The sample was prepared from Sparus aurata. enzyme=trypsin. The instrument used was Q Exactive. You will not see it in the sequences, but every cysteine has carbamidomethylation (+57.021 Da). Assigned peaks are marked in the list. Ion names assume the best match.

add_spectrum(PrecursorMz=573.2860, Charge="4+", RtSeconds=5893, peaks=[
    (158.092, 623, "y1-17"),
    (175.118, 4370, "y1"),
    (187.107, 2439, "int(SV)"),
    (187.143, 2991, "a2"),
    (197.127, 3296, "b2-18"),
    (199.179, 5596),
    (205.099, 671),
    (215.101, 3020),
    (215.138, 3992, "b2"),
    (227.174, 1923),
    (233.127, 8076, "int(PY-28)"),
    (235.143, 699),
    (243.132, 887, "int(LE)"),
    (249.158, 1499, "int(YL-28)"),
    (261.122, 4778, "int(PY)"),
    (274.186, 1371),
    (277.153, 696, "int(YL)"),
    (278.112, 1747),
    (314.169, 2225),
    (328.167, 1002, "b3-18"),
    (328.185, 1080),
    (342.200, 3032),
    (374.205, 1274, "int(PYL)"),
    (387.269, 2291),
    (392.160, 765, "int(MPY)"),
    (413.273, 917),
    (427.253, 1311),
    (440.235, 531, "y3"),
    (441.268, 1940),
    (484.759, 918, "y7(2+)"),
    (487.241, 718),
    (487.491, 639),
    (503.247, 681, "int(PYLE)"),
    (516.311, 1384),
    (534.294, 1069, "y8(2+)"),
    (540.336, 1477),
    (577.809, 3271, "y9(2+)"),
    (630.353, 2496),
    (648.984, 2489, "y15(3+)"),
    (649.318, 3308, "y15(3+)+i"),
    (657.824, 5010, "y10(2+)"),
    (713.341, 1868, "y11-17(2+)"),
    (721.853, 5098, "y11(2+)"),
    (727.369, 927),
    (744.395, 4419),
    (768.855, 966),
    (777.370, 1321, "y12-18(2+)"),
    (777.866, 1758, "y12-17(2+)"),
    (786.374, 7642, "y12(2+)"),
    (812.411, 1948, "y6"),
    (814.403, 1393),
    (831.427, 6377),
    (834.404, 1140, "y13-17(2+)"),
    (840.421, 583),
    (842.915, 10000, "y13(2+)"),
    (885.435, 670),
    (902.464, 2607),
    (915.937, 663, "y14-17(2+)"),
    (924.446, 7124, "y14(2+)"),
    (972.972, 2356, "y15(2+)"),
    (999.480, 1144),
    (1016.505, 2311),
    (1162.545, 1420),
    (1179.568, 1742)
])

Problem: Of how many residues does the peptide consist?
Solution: 18 residues long.

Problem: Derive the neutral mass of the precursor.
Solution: 2289.115 Da; that is (m/z − 1.00728) times 4.

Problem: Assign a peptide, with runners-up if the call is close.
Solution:
#1 LTMPYLEQCSVRPQFHQR (secure, 99%)